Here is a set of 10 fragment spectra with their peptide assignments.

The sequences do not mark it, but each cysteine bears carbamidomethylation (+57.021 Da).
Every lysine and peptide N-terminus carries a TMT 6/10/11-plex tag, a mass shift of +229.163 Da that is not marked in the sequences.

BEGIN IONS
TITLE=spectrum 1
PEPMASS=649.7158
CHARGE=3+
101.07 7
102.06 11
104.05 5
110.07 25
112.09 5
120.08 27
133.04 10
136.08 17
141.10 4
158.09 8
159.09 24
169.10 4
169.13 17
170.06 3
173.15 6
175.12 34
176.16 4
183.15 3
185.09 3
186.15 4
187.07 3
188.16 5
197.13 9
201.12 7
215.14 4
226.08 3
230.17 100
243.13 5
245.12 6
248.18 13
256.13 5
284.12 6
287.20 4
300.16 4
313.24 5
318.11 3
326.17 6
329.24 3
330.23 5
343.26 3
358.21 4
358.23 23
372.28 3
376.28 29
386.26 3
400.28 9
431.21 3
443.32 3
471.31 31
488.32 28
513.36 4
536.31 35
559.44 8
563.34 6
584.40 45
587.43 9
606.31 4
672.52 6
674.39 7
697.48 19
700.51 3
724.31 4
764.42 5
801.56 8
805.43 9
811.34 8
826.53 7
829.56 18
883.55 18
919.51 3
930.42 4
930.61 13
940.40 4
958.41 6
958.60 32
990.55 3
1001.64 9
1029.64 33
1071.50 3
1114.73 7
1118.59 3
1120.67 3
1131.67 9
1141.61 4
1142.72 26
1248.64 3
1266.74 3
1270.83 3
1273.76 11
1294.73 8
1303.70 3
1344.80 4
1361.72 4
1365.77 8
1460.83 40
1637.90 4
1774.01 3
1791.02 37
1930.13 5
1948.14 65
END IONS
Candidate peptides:
  KLEEALMADILSR - near certain
Mass error: -1.1 ppm | Matched intensity: 36% | Backbone bonds with an ion: 10 of 12 | Protein match: Methyl-CpG-binding domain protein 2 (MBD2, Q9UBB5) | Stretches of unproven order: I10-S12
Assigned peaks:
* 230.17 = cleaved tag
* 175.12 = y1
* 1029.64 = b5
* 958.60 = b4
* 488.32 = y4
* 1142.72 = b6
* 829.56 = b3
* 930.61 = a4
* 102.06 = immonium E
* 1273.76 = b7
* 1001.64 = a5
* 805.43 = y7
* 587.43 = b1
* 559.44 = a1
* 801.56 = a3
* 158.09 = y1-NH3
* 1114.73 = a6
* 674.39 = y6
* 672.52 = a2
* 245.12 = y2-NH3
* 104.05 = immonium M
* 112.09 = immonium R-NH3
* 358.21 = y3-NH3
* 1344.80 = b8
* 300.16 = internal ADI
* 318.11 = internal MAD
* 700.51 = b2
* 1118.59 = y10

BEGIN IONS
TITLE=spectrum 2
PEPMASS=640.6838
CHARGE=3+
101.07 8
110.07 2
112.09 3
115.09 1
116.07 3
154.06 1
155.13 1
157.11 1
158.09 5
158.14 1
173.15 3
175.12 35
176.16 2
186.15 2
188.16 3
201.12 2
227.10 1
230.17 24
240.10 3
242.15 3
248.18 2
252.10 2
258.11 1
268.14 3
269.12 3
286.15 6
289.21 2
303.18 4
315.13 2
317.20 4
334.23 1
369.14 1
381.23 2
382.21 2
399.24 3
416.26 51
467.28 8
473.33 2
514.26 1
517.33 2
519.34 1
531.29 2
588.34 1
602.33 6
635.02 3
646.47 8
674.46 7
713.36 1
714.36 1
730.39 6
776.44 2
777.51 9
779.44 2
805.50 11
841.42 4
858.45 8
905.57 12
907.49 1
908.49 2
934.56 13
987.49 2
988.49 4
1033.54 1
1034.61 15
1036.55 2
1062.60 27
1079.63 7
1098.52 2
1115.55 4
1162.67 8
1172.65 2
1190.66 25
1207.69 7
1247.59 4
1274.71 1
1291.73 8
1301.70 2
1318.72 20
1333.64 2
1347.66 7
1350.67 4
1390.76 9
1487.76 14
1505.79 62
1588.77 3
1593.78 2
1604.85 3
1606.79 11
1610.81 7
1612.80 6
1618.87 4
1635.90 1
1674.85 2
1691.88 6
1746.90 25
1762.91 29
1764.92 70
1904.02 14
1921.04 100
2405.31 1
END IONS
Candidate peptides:
  SKMQEQQADLQR - near certain
Mass error: -0.2 ppm | Matched intensity: 41% | Backbone bonds with an ion: 11 of 11 | Protein match: Dynactin subunit 1 (DCTN1, Q14203) | Stretches of unproven order: none
Assigned peaks:
* 416.26 = y3
* 175.12 = y1
* 1062.60 = b5
* 1190.66 = b6
* 230.17 = cleaved tag
* 1318.72 = b7
* 1034.61 = a5
* 1487.76 = b9-NH3
* 805.50 = b3
* 777.51 = a3
* 1162.67 = a6
* 467.28 = b4++
* 646.47 = a2
* 858.45 = y7
* 101.07 = immonium Q
* 674.46 = b2
* 602.33 = y5
* 286.15 = y2-NH3
* 730.39 = y6
* 158.09 = y1-NH3
* 317.20 = b1
* 303.18 = y2
* 1115.55 = y9
* 841.42 = y7-NH3
* 635.02 = p-NH3+++
* 399.24 = y3-NH3
* 112.09 = immonium R-NH3
* 987.49 = y8
* 531.29 = y4
* 1098.52 = y9-NH3
* 1301.70 = b7-NH3
* 315.13 = internal QAD
* 1172.65 = b6-H2O
* 289.21 = a1
* 514.26 = y4-NH3
* 713.36 = y6-NH3
* 157.11 = y1-H2O

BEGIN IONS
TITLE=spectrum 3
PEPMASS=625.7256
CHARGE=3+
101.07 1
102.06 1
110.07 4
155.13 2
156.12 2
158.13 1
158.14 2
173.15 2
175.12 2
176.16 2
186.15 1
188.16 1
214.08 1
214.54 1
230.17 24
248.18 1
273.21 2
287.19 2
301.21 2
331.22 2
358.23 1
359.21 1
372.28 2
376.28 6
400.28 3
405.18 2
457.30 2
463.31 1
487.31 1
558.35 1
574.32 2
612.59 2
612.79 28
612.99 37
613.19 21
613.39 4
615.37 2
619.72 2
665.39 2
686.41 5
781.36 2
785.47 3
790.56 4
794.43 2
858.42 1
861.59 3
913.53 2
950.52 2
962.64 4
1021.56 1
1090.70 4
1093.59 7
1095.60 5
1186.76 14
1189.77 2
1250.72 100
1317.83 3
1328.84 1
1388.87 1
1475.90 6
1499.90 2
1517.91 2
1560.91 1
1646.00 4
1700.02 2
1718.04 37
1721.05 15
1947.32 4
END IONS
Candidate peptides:
  GISAGAVQTAGKK - very likely
Mass error: -0.4 ppm | Matched intensity: 20% | Backbone bonds with an ion: 11 of 12 | Protein match: 28S rRNA (cytosine(4447)-C(5))-methyltransferase (NOP2, P46087) | Stretches of unproven order: G11-K12
Assigned peaks:
* 230.17 = cleaved tag
* 1475.90 = y11
* 376.28 = y1
* 686.41 = b6
* 962.64 = y5
* 790.56 = y3
* 1090.70 = y6
* 861.59 = y4
* 785.47 = b7
* 400.28 = b2
* 1317.83 = y9
* 615.37 = b5
* 1499.90 = b12
* 619.72 = p-H2O+++
* 287.19 = b1
* 1189.77 = y7
* 913.53 = b8
* 372.28 = a2
* 558.35 = b4
* 1388.87 = y10
* 487.31 = b3
* 101.07 = immonium Q

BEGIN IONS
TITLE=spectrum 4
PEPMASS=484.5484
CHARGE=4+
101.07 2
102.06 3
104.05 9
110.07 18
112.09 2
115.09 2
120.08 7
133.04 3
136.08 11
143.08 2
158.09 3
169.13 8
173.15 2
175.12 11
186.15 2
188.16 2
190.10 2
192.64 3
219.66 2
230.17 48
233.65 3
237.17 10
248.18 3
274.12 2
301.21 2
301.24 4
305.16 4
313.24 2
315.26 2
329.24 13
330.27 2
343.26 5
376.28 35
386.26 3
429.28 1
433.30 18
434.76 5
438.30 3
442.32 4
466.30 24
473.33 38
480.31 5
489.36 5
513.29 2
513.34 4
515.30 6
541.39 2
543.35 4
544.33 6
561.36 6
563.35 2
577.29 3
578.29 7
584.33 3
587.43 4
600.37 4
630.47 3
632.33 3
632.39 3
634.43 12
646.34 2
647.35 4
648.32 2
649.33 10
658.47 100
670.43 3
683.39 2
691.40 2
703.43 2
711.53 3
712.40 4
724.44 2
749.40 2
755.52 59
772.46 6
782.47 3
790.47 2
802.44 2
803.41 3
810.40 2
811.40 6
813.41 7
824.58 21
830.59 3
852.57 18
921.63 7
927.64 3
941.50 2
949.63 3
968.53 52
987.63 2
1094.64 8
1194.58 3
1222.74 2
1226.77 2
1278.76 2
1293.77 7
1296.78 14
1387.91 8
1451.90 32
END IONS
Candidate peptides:
  KAPPPPPTSMPK - near certain
Mass error: +0.7 ppm | Matched intensity: 44% | Backbone bonds with an ion: 8 of 11 | Protein match: Protein transport protein Sec16A (SEC16A, O15027) | Stretches of unproven order: P6-T8, S9-M10
Assigned peaks:
* 658.47 = b2
* 755.52 = b3
* 230.17 = cleaved tag
* 473.33 = y2
* 376.28 = y1
* 824.58 = a4
* 852.57 = b4
* 237.17 = y2++
* 104.05 = immonium M
* 921.63 = a5
* 587.43 = b1
* 630.47 = a2
* 949.63 = b5
* 1226.77 = b8-H2O
* 691.40 = y4

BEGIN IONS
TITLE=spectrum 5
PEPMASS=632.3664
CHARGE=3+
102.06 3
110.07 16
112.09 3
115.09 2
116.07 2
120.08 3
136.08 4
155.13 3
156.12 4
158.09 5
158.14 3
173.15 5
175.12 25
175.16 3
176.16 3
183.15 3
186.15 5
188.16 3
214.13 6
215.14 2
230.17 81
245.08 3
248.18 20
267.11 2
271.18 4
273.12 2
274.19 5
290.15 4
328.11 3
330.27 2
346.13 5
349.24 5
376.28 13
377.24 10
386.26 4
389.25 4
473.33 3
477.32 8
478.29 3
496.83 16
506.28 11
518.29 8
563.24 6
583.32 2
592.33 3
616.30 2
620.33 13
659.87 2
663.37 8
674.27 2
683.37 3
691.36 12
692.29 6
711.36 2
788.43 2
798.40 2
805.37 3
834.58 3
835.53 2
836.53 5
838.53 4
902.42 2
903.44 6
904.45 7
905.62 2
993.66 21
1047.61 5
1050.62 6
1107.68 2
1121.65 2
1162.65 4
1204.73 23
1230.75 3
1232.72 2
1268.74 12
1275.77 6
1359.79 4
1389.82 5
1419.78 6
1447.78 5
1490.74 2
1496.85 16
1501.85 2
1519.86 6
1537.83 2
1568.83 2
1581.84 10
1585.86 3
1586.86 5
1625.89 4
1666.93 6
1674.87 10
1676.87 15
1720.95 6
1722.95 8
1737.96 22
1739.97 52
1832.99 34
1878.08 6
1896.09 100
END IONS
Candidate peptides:
  FENAPDSAKTK - near certain
Mass error: +0.3 ppm | Matched intensity: 28% | Backbone bonds with an ion: 10 of 10 | Protein match: ELKS/Rab6-interacting/CAST family member 1 (ERC1, Q8IUD2) | Stretches of unproven order: none
Assigned peaks:
* 230.17 = cleaved tag
* 1204.73 = y7
* 496.83 = y5++
* 620.33 = b3
* 376.28 = y1
* 691.36 = b4
* 506.28 = b2
* 377.24 = b1
* 477.32 = y2
* 663.37 = a4
* 1275.77 = y8
* 903.44 = b6
* 349.24 = a1
* 1389.82 = y9
* 478.29 = a2
* 102.06 = immonium E
* 592.33 = a3
* 120.08 = immonium F
* 834.58 = y3
* 905.62 = y4
* 1107.68 = y6

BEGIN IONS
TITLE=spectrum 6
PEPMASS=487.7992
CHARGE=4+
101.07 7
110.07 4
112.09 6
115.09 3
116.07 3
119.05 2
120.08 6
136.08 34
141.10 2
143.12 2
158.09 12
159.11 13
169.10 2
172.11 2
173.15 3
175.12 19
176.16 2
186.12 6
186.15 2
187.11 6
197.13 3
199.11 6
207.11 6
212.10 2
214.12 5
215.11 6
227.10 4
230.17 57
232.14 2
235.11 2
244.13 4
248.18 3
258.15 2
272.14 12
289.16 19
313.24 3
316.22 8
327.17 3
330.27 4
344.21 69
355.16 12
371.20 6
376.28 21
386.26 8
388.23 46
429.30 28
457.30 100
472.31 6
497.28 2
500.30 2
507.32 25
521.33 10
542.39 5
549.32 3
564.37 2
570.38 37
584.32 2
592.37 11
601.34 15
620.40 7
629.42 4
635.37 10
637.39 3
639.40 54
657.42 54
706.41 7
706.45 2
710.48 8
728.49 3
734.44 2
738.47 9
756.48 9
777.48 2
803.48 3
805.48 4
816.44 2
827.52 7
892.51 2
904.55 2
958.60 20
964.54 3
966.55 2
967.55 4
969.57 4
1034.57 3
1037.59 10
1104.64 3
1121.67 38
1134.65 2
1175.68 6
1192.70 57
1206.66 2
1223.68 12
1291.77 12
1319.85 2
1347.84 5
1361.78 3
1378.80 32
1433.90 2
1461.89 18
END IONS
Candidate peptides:
  NLLSVAYKNVVGGR - near certain
Mass error: +0.3 ppm | Matched intensity: 80% | Backbone bonds with an ion: 13 of 13 | Protein match: 14-3-3 protein theta (YWHAQ, P27348) | Stretches of unproven order: none
Assigned peaks:
* 457.30 = b2
* 344.21 = b1
* 1192.70 = y9
* 230.17 = cleaved tag
* 639.40 = b4-H2O
* 657.42 = b4
* 388.23 = y4
* 1121.67 = y8
* 570.38 = b3
* 136.08 = immonium Y
* 1378.80 = y11
* 429.30 = a2
* 958.60 = y7
* 175.12 = y1
* 289.16 = y3
* 1461.89 = b9
* 601.34 = y6
* 159.11 = internal SV-CO
* 158.09 = y1-NH3
* 1291.77 = y10
* 272.14 = y3-NH3
* 592.37 = internal AYK
* 521.33 = internal YK
* 635.37 = internal YKN
* 756.48 = b5
* 738.47 = b5-H2O
* 316.22 = a1
* 827.52 = b6
* 706.41 = internal AYKN
* 207.11 = internal AY-CO
* 472.31 = internal KN
* 187.11 = internal SV
* 1175.68 = y9-NH3
* 371.20 = y4-NH3
* 186.12 = internal NV-CO
* 215.11 = y2-NH3
* 112.09 = immonium R-NH3
* 1347.84 = b8
* 214.12 = internal NV
* 542.39 = a3
* 629.42 = a4
* 1104.64 = y8-NH3
* 1361.78 = y11-NH3
* 728.49 = a5
* 1319.85 = a8
* 584.32 = y6-NH3
* 232.14 = y2
* 258.15 = internal SVA
* 235.11 = internal AY
* 734.44 = internal YKNV
* 169.10 = internal SV-H2O
* 1433.90 = a9

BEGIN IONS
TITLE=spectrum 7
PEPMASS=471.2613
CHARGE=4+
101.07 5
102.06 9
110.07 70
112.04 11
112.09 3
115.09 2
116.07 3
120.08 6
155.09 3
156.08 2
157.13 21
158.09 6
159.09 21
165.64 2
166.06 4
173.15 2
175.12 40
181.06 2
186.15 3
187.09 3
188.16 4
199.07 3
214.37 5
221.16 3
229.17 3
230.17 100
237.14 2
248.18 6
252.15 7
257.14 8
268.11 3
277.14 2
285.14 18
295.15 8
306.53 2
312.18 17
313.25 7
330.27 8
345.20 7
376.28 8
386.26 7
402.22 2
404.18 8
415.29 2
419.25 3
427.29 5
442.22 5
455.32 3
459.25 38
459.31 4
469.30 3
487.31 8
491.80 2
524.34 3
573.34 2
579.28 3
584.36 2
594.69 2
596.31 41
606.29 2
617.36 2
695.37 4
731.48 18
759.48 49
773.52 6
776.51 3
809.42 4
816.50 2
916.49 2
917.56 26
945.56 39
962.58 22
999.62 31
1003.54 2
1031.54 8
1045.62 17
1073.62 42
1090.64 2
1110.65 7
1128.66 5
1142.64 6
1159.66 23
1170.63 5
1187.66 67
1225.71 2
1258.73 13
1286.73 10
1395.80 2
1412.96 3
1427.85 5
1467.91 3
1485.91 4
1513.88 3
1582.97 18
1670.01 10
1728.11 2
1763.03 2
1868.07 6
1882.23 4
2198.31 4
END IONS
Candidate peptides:
  DGKWQNVHFHR - near certain
Mass error: -0.2 ppm | Matched intensity: 67% | Backbone bonds with an ion: 10 of 10 | Protein match: Calcium/calmodulin-dependent protein kinase type II subunit delta (CAMK2D, Q13557) | Stretches of unproven order: none
Assigned peaks:
* 230.17 = cleaved tag
* 110.07 = immonium H
* 1187.66 = b6
* 759.48 = b3
* 1073.62 = b5
* 596.31 = y4
* 175.12 = y1
* 945.56 = b4
* 459.25 = y3
* 917.56 = a4
* 1159.66 = a6
* 159.09 = immonium W
* 285.14 = internal HF
* 731.48 = a3
* 1045.62 = a5
* 312.18 = y2
* 1258.73 = a7
* 1286.73 = b7
* 295.15 = y2-NH3
* 257.14 = internal HF-CO
* 345.20 = b1
* 158.09 = y1-NH3
* 120.08 = immonium F
* 1170.63 = b6-NH3
* 101.07 = immonium Q
* 442.22 = y3-NH3
* 809.42 = y6
* 695.37 = y5
* 112.09 = immonium R-NH3
* 579.28 = y4-NH3
* 415.29 = internal GK
* 237.14 = internal VH
* 402.22 = b2

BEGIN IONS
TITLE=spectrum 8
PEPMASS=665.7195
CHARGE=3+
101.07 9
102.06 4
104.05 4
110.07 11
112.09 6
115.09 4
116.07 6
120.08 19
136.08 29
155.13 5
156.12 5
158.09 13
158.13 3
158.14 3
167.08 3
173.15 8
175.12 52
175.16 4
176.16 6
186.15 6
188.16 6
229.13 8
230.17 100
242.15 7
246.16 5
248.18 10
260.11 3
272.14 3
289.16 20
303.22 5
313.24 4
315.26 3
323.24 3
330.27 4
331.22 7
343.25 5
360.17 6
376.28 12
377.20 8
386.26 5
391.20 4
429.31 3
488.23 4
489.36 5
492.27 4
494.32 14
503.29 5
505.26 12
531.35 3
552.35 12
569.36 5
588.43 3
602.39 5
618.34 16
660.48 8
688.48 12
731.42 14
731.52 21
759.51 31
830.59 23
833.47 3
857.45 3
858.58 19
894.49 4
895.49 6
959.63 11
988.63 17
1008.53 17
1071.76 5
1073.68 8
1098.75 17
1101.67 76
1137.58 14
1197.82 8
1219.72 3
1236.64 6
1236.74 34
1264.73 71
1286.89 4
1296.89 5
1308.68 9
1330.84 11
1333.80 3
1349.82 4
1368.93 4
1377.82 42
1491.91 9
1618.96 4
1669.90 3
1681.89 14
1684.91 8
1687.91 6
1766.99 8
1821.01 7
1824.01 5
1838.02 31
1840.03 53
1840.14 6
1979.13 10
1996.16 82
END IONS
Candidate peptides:
  TKAVENYLIQMAR - near certain
Mass error: -1.1 ppm | Matched intensity: 57% | Backbone bonds with an ion: 12 of 12 | Protein match: Programmed cell death protein 5 (PDCD5, O14737) | Stretches of unproven order: none
Assigned peaks:
* 230.17 = cleaved tag
* 1101.67 = b6
* 1264.73 = b7
* 175.12 = y1
* 1377.82 = b8
* 1236.74 = a7
* 759.51 = b3
* 136.08 = immonium Y
* 830.59 = a4
* 731.52 = a3
* 858.58 = b4
* 1008.53 = y8
* 618.34 = y5
* 731.42 = y6
* 1137.58 = y9
* 494.32 = b5++
* 158.09 = y1-NH3
* 688.48 = b2
* 505.26 = y4
* 101.07 = immonium Q
* 1073.68 = a6
* 377.20 = y3
* 229.13 = y2-NH3
* 660.48 = a2
* 331.22 = b1
* 242.15 = internal IQ
* 1236.64 = y10
* 112.09 = immonium R-NH3
* 360.17 = y3-NH3
* 246.16 = y2
* 303.22 = a1
* 102.06 = immonium E
* 1349.82 = a8
* 1618.96 = b10
* 104.05 = immonium M
* 894.49 = y7
* 391.20 = internal NYL
* 488.23 = y4-NH3
* 429.31 = internal KA
* 260.11 = internal QM

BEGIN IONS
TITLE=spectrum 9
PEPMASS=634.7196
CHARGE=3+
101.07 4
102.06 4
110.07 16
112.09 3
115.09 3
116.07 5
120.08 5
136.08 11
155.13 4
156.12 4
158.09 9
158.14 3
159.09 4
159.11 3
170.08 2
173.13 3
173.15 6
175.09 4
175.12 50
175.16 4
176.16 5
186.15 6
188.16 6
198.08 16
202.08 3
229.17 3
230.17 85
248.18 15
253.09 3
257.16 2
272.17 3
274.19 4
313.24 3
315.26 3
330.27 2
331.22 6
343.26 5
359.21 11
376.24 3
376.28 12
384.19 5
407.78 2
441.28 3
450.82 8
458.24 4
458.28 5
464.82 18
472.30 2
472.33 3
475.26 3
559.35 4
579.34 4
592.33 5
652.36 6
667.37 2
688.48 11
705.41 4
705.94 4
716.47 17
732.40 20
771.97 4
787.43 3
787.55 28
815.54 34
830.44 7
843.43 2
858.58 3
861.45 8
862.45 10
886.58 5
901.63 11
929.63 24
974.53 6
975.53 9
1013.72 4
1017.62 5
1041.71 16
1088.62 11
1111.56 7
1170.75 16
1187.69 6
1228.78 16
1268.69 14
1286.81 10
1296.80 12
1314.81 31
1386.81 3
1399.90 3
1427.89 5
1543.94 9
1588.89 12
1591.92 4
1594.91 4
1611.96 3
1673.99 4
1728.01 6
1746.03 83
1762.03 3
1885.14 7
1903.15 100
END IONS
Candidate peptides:
  EKVLIEGSINSVR - near certain
Mass error: +1.0 ppm | Matched intensity: 42% | Backbone bonds with an ion: 10 of 12 | Protein match: Actin-related protein 2/3 complex subunit 4 (ARPC4, P59998) | Stretches of unproven order: G7-S8, N10-S11
Assigned peaks:
* 230.17 = cleaved tag
* 175.12 = y1
* 815.54 = b3
* 1314.81 = b8
* 787.55 = a3
* 732.40 = y7
* 464.82 = b4++
* 716.47 = b2
* 1170.75 = b6
* 1041.71 = b5
* 1296.80 = b8-H2O
* 688.48 = a2
* 359.21 = b1
* 1286.81 = a8
* 158.09 = y1-NH3
* 1543.94 = y12
* 861.45 = y8
* 974.53 = y9
* 331.22 = a1
* 1427.89 = b9
* 274.19 = y2
* 458.24 = y4-NH3
* 1013.72 = a5
* 102.06 = immonium E
* 112.09 = immonium R-NH3
* 475.26 = y4
* 1399.90 = a9
* 257.16 = y2-NH3
* 843.43 = y8-H2O

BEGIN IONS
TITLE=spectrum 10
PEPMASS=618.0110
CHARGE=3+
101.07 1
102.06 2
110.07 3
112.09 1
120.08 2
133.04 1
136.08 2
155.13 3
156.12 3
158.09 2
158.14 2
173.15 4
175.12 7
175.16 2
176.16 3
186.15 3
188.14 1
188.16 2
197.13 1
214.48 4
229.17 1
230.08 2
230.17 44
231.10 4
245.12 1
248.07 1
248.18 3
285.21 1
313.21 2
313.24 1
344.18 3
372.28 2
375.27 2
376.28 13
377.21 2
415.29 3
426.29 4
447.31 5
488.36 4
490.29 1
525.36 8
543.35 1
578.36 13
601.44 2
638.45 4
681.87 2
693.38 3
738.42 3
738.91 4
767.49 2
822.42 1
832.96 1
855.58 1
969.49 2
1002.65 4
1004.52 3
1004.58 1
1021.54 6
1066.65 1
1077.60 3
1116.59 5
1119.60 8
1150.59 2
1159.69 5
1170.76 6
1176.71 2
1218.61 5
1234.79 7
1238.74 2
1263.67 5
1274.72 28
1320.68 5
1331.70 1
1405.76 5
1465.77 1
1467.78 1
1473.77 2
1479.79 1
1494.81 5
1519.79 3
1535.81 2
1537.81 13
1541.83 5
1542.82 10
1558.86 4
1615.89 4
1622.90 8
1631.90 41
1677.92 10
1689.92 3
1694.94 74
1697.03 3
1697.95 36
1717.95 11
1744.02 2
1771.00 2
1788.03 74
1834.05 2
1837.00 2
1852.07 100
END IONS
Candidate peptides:
  M[Oxidation]LVIEQCKNSR - very likely
Mass error: -0.0 ppm | Matched intensity: 15% | Backbone bonds with an ion: 6 of 10 | Protein match: T-complex protein 1 subunit epsilon (CCT5, P48643) | Stretches of unproven order: Q6-S10
Assigned peaks:
* 230.17 = cleaved tag
* 1677.92 = b10
* 525.36 = b3-CH4SO
* 175.12 = y1
* 1021.54 = y6
* 1263.67 = y8
* 426.29 = b2-CH4SO
* 638.45 = b4-CH4SO
* 738.42 = y10++
* 1004.52 = y6-NH3
* 102.06 = immonium E
* 767.49 = b5-CH4SO
* 158.09 = y1-NH3
* 377.21 = b1
* 1150.59 = y7
* 681.87 = y9++
* 101.07 = immonium Q
* 133.04 = immonium C(cam)
* 112.09 = immonium R-NH3
* 245.12 = y2-NH3
* 490.29 = b2

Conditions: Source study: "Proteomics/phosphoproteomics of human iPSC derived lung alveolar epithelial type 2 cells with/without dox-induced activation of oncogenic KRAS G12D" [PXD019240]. The sample is from Homo sapiens. Digested with trypsin. Acquisition was done on Q Exactive HF-X. The software merged each recognised isotope cluster into one peak at charge 1.